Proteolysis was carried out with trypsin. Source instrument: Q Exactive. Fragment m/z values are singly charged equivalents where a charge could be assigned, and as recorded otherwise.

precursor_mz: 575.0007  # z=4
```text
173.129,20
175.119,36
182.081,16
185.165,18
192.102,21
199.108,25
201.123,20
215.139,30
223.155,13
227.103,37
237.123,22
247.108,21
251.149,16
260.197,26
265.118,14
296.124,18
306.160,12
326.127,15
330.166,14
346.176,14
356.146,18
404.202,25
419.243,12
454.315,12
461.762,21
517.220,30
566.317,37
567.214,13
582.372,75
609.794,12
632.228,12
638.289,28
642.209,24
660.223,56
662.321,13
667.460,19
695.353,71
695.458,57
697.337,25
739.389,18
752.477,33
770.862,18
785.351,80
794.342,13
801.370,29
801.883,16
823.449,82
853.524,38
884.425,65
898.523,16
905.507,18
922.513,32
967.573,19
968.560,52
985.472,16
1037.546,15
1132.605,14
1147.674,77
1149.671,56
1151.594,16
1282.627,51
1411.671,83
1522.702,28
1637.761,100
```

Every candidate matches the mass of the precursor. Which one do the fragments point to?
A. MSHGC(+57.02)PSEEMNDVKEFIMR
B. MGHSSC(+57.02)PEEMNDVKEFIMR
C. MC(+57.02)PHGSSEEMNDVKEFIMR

B - MGHSSC(+57.02)PEEMNDVKEFIMR.

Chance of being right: 99%
Matched peaks:
175.12 y_1
306.16 y_2
326.13 b_3
356.15 internal PEE
419.24 y_3
461.76 y_7++
566.32 y_4
632.23 a_6
642.21 b_6-H2O
660.22 b_6
695.35 y_5
697.34 y_11-H2O++
770.86 y_12++
823.45 y_6
922.51 y_7
1037.55 y_8
1151.59 y_9
1282.63 y_10
1411.67 y_11
1522.70 y_12-H2O
1637.76 y_13